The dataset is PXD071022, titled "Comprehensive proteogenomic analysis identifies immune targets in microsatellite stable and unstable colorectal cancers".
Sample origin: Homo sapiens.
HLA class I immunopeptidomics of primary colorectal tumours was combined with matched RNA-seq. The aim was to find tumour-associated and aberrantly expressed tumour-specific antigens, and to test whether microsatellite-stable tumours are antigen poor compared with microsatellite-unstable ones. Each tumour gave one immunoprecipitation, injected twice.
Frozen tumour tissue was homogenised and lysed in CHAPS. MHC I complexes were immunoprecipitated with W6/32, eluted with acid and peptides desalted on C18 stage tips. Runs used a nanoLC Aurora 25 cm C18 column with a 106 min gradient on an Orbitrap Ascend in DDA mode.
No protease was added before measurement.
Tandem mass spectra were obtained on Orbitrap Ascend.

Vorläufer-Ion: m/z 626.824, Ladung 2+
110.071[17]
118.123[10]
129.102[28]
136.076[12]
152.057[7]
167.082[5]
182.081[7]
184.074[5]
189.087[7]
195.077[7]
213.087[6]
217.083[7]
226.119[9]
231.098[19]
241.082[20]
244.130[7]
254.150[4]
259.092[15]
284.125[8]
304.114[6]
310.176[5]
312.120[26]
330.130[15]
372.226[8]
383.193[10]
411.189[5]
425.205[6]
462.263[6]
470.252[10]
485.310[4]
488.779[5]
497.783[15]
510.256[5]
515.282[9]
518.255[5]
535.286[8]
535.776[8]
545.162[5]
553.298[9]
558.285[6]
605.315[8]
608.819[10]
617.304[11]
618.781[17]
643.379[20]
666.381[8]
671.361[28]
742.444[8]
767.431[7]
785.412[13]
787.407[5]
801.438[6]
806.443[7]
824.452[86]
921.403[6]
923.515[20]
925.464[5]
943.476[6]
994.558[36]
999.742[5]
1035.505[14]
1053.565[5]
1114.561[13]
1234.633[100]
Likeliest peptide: EEAVGTIKDKY
Match confidence: 99%
Next best: none
Matched intensity: 45% | Backbone bonds with an ion: 9 of 10 | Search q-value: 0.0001 | Source protein: Serine/threonine-protein kinase MRCK beta (CDC42BPB, Q9Y5S2) | Taxon: Homo sapiens | Stretches of unproven order: none
Interpreted peaks: 182.081 (y1) | 310.176 (y2) | 425.205 (y3) | 553.298 (y4) | 666.381 (y5) | 767.431 (y6) | 824.452 (y7) | 923.515 (y8) | 462.263 (y8(2+)) | 994.558 (y9) | 497.783 (y9(2+)) | 259.092 (b2) | 330.130 (b3) | 943.476 (b9) | 535.286 (y4-H2O) | 806.443 (y7-H2O) | 488.779 (y9-H2O(2+)) | 241.082 (b2-H2O) | 312.120 (b3-H2O) | 411.189 (b4-H2O) | 925.464 (b9-H2O) | 1053.565 (b10-H2O) | 231.098 (a2) | 244.130 (internal KD) | 372.226 (internal KDK) | 485.310 (internal IKDK) | 136.076 (imm Y)